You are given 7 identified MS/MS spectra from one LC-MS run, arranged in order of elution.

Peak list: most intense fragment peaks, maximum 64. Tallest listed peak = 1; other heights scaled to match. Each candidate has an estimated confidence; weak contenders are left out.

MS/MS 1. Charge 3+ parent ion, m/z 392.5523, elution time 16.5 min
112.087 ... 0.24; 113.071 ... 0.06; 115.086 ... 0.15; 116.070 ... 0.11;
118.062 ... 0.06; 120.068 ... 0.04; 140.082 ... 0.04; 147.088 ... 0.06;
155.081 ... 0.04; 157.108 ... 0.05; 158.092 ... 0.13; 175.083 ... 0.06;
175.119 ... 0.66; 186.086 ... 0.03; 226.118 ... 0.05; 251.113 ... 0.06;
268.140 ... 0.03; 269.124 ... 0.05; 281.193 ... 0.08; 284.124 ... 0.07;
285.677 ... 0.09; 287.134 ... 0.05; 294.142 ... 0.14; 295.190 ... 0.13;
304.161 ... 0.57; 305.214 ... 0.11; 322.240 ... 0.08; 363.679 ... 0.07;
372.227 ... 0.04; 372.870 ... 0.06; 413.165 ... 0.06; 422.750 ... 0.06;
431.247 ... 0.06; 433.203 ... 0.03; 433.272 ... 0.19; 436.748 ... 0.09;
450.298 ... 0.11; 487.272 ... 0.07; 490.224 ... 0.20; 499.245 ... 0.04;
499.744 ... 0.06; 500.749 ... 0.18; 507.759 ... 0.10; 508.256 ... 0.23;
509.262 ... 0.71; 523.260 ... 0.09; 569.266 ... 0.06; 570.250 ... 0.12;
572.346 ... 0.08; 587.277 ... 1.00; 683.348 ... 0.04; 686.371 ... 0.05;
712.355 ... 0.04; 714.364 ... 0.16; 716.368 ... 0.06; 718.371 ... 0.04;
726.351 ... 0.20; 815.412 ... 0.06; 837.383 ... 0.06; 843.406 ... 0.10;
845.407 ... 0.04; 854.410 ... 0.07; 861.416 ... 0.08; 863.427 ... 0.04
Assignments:
m/z 112.087: Imm-R-NH3
m/z 155.081: int PG
m/z 157.108: y1-H2O+
m/z 158.092: y1-NH3+
m/z 175.119: y1+
m/z 284.124: int PGE
m/z 287.134: y2-NH3+
m/z 294.142: y5++
m/z 295.190: b2++
m/z 304.161: y2+
m/z 305.214: whole tag
m/z 363.679: y6-NH3++
m/z 372.227: b4++
m/z 413.165: int PGEE
m/z 433.203: y3+
m/z 433.272: b1+
m/z 436.748: b5++
m/z 490.224: y4+
m/z 569.266: y5-H2O+
m/z 570.250: y5-NH3+
m/z 572.346: b2-NH3+
m/z 587.277: y5+
m/z 726.351: y6-NH3+
Sequence: (+304.21)-QRPGEER (prob. 0.99)
Residues the ladder does not order: none

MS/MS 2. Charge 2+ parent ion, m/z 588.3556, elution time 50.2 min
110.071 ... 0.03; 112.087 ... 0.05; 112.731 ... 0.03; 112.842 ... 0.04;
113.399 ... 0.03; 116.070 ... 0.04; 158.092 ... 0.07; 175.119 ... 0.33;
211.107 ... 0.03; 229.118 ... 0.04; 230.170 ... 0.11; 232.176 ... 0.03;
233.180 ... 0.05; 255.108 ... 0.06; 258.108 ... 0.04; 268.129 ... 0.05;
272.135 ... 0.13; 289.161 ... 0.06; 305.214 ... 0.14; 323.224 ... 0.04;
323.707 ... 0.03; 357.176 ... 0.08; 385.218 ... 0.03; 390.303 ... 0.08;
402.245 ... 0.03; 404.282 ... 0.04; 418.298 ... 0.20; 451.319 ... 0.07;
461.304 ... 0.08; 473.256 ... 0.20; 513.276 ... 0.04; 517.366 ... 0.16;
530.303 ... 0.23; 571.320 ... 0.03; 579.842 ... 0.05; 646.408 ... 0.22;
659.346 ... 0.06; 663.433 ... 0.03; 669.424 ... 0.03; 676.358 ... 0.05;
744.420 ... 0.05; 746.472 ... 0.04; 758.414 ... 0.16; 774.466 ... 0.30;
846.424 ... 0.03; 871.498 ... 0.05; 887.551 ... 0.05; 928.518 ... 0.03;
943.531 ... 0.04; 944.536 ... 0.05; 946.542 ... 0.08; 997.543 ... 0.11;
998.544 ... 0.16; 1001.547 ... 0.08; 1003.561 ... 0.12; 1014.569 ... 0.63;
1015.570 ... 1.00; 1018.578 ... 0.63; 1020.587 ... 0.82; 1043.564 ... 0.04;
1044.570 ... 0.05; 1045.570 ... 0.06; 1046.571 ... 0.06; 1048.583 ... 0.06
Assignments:
m/z 112.087: Imm-R-NH3
m/z 158.092: y1-NH3+
m/z 175.119: y1+
m/z 272.135: y2-NH3+
m/z 289.161: y2+
m/z 305.214: whole tag
m/z 357.176: int VEQ
m/z 385.218: y3-NH3+
m/z 390.303: a1+
m/z 402.245: y3+
m/z 418.298: b1+
m/z 513.276: y4-NH3+
m/z 517.366: b2+
m/z 530.303: y4+
m/z 579.842: parent-NH3++
m/z 646.408: b3+
m/z 659.346: y5+
m/z 746.472: a4+
m/z 758.414: y6+
m/z 774.466: b4+
m/z 887.551: b5+
Sequence: (+304.21)-IVEQINR (prob. 0.99)
Residues the ladder does not order: none

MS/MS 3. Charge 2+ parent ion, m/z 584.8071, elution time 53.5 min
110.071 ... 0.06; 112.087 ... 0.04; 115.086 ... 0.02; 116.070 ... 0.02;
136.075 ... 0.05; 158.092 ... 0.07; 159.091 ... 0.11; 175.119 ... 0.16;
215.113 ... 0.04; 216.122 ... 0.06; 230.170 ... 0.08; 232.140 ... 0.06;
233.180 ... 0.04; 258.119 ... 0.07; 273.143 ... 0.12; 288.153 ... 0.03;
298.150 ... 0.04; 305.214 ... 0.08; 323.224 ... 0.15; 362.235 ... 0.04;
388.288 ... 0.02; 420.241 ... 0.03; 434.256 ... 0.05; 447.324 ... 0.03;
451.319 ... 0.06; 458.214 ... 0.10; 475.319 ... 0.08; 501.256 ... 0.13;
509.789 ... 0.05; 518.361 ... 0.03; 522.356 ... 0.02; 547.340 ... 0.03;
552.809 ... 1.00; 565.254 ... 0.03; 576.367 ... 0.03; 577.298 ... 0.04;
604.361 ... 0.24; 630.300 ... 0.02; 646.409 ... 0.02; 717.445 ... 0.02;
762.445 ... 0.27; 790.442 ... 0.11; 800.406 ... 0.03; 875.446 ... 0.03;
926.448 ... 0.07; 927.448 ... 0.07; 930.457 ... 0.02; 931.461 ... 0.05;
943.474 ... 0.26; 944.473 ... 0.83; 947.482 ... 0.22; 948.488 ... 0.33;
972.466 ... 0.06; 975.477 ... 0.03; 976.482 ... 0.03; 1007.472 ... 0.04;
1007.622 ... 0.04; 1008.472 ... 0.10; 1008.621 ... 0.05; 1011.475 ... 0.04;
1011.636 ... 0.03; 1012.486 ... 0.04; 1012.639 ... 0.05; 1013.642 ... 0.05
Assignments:
m/z 112.087: Imm-R-NH3
m/z 158.092: y1-NH3+
m/z 159.091: Imm-W
m/z 175.119: y1+
m/z 215.113: y2-NH3+
m/z 232.140: y2+
m/z 305.214: whole tag
m/z 362.235: b1+
m/z 447.324: a2+
m/z 475.319: b2+
m/z 501.256: y4-CH4SO+
m/z 552.809: parent-CH4SO++
m/z 565.254: y4+
m/z 576.367: a3+
m/z 604.361: b3+
m/z 630.300: y5-CH4SO+
m/z 762.445: a4+
m/z 790.442: b4+
m/z 976.482: b6-H2O+
Sequence: (+304.21)-GLEWM(+15.99)GR (prob. 0.99)
Residues the ladder does not order: none

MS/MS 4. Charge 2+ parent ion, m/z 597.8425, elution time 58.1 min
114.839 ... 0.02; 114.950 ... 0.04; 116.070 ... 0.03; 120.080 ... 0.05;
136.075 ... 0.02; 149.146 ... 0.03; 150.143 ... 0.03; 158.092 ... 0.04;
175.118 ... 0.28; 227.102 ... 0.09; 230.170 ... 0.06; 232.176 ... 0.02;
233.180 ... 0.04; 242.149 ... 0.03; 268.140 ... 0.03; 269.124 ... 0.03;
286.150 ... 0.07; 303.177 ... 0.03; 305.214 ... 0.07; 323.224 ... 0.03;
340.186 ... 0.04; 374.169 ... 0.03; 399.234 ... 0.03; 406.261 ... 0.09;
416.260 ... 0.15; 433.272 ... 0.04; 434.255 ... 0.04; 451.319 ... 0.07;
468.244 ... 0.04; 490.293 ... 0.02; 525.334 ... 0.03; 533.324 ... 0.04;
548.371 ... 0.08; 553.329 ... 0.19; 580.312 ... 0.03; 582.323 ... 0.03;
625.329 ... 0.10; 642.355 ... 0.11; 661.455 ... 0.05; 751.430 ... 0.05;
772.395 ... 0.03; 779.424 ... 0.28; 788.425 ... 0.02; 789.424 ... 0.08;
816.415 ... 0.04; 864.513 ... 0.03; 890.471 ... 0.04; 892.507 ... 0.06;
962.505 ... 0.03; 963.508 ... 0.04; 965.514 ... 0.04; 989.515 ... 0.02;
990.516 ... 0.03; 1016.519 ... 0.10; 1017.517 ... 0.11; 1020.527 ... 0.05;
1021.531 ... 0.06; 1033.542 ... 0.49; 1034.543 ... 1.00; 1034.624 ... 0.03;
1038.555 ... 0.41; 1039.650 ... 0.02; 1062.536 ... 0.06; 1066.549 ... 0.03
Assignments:
m/z 120.080: Imm-F
m/z 158.092: y1-NH3+
m/z 175.118: y1+
m/z 286.150: y2-NH3+
m/z 303.177: y2+
m/z 305.214: whole tag
m/z 340.186: int PEI
m/z 374.169: int FPE
m/z 399.234: y3-NH3+
m/z 406.261: b1+
m/z 416.260: y3+
m/z 468.244: int PEIQ
m/z 525.334: a2+
m/z 553.329: b2+
m/z 625.329: y5-NH3+
m/z 642.355: y5+
m/z 751.430: a4+
m/z 772.395: y6-NH3+
m/z 779.424: b4+
m/z 789.424: y6+
m/z 864.513: a5+
m/z 892.507: b5+
Sequence: (+304.21)-TFPEIQR (prob. 0.98)
Residues the ladder does not order: P3-E4

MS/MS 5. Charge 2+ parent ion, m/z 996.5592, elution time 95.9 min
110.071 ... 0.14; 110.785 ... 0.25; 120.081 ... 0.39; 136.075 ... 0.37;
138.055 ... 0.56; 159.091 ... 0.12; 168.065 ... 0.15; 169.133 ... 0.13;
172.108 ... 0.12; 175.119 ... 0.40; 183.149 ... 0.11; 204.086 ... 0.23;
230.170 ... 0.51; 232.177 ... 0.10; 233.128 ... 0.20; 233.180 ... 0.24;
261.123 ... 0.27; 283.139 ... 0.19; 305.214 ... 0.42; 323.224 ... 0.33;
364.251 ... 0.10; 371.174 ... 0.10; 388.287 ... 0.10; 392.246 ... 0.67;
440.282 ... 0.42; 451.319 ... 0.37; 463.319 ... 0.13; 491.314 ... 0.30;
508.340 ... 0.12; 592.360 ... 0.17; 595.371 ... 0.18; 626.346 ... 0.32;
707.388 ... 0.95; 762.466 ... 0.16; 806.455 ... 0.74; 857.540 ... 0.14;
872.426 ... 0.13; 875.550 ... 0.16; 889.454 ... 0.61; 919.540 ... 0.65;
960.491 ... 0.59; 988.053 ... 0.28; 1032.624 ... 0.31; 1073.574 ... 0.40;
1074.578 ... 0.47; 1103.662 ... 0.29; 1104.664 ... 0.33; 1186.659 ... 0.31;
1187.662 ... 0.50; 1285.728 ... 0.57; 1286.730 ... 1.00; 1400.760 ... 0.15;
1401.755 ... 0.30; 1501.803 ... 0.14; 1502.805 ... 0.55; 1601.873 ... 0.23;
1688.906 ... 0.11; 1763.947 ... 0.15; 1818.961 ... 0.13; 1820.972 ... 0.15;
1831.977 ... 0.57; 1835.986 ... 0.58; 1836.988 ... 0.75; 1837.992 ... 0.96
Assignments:
m/z 175.119: y1+
m/z 305.214: whole tag
m/z 364.251: a1+
m/z 371.174: int PLC(+57.02)
m/z 392.246: b1+
m/z 463.319: a2+
m/z 491.314: b2+
m/z 592.360: b3+
m/z 707.388: b4+
m/z 806.455: b5+
m/z 872.426: y8-NH3+
m/z 889.454: y8+
m/z 919.540: b6+
m/z 960.491: y9+
m/z 988.053: parent-NH3++
m/z 1032.624: b7+
m/z 1073.574: y10+
m/z 1074.578: y10+ M+1
m/z 1103.662: b8+
m/z 1104.664: b8+ M+1
m/z 1186.659: y11+
m/z 1285.728: y12+
m/z 1400.760: y13+
m/z 1501.803: y14+
Sequence: (+304.21)-SVTDVIIAPLC(+57.02)TSVGR (prob. 0.99)
Residues the ladder does not order: P9-G15

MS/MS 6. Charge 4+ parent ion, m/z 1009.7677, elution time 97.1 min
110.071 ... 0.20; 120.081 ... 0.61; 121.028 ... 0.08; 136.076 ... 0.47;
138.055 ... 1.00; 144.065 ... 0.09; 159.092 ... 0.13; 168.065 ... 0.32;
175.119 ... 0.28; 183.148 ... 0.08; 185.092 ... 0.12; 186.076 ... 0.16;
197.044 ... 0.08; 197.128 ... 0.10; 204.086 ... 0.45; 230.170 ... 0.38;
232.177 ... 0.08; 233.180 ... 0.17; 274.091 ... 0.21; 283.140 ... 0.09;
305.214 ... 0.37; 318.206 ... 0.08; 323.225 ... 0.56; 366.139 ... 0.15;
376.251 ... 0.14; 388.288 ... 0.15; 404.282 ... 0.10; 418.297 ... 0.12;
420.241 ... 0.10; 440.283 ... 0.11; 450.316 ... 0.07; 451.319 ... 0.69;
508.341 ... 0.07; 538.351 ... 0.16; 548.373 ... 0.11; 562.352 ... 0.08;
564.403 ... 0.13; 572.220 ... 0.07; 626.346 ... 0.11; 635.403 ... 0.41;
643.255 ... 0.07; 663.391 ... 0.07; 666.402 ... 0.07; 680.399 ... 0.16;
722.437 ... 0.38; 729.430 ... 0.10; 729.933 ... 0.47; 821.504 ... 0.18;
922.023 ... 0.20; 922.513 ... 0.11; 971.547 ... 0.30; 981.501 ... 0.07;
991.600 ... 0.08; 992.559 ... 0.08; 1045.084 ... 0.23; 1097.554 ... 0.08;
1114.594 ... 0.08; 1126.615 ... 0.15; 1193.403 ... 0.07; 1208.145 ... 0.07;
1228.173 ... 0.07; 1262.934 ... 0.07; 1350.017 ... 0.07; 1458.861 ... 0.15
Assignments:
m/z 120.081: Imm-F
m/z 136.076: Imm-Y
m/z 305.214: whole tag
m/z 318.206: y3++
m/z 440.283: a1+
m/z 451.319: y1+
m/z 538.351: y2+
m/z 635.403: y3+
m/z 680.399: b6++
m/z 722.437: y4+
m/z 729.933: b7++
m/z 821.504: y5+
m/z 922.023: b11++
m/z 971.547: b12++
m/z 1045.084: b13++
m/z 1126.615: b14++
m/z 1208.145: b15++
m/z 1458.861: b7+
Sequence: (+304.21)-YK(+304.21)PFSQVPTGEVFYYSC(+57.02)EYNFVSPSK(+304.21) (prob. 0.90)
Residues the ladder does not order: Y1-Q6, P8-E11, S16-F21

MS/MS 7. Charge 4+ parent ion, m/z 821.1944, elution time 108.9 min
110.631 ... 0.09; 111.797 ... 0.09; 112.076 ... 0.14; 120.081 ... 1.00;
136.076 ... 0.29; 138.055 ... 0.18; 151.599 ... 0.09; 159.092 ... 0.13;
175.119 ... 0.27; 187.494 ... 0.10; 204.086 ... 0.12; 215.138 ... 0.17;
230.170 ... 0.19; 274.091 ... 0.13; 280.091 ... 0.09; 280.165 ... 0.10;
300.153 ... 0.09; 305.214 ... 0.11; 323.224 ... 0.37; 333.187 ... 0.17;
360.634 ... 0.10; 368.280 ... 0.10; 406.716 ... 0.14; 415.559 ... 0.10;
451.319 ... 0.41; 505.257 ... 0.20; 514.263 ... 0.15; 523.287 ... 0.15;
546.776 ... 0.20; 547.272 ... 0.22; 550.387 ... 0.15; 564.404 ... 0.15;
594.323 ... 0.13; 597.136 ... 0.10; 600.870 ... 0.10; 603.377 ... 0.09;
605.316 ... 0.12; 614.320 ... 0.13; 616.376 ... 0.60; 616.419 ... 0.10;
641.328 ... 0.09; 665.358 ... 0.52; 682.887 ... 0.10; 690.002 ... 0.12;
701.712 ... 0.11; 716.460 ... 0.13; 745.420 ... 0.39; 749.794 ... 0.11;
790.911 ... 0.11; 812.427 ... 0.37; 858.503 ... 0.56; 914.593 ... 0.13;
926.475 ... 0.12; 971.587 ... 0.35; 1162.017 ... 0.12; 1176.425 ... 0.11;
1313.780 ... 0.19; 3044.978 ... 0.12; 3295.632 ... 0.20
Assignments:
m/z 120.081: Imm-F
m/z 175.119: y1+
m/z 215.138: int LT
m/z 300.153: int LEG
m/z 305.214: whole tag
m/z 333.187: y3+
m/z 523.287: b2+
m/z 594.323: b3+
m/z 616.376: y6+
m/z 665.358: b4+
m/z 745.420: y7+
m/z 812.427: b5+
m/z 858.503: y8+
m/z 926.475: b6+
m/z 971.587: y9+
m/z 1313.780: y12+
Sequence: (+304.21)-M(+15.99)AAAFNTTVAALEDELTQLILEGLISAR (prob. 0.90)
Residues the ladder does not order: M1-A2, T7-L16, T17-L19, G23-I25, S26-A27

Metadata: Derived from Homo sapiens. The digesting enzyme was trypsin. Acquisition: HCD on Orbitrap Exploris 480.